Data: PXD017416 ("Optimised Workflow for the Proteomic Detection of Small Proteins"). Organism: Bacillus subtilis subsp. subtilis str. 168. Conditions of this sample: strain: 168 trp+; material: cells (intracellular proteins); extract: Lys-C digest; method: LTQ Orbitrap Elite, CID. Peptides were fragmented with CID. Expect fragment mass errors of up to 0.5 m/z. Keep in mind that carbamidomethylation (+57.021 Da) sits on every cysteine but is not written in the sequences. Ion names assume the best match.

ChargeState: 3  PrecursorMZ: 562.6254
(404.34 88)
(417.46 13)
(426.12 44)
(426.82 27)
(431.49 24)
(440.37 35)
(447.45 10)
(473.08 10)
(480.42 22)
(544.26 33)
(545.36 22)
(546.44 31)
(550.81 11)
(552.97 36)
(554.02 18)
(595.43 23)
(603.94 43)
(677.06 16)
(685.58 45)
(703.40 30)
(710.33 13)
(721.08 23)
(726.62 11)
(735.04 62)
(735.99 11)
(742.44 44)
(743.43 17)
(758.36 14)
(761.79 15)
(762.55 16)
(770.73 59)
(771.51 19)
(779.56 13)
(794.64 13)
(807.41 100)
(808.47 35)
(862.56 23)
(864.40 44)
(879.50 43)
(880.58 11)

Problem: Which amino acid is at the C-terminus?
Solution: Lysine, i.e. K.

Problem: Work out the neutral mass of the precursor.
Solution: First m/z − 1.00728, then × 3: 1684.854 Da.

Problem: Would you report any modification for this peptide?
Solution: No, nothing to report.

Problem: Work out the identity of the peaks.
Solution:
* 480.42 = y4
* 595.43 = y5
* 710.33 = y6
* 807.41 = y7
* 404.34 = y7 2+
* 473.08 = y8 2+
* 758.36 = y13 2+
* 742.44 = b7
* 879.50 = b8
* 546.44 = b10 2+
* 603.94 = b11 2+
* 685.58 = b12 2+
* 735.04 = b13 2+
* 770.73 = b14 2+
* 431.49 = b8-H2O 2+
* 440.37 = b4 or b8 2+
* 743.43 = b7 isotope
* 808.47 = y7 isotope
* 880.58 = b8 isotope

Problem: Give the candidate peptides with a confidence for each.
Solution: VAIRSTNHPDDYVAK
How sure: 0.99

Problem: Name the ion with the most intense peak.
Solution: What appears at m/z 807.41 is y7, namely the last 7 residues (PDDYVAK), charge 1+.

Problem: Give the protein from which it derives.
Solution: Uncharacterized protein YmzB (ymzB, O31786), residues 46 to 60.

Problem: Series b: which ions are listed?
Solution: b7, b8, b10, b11, b12, b13 and b14.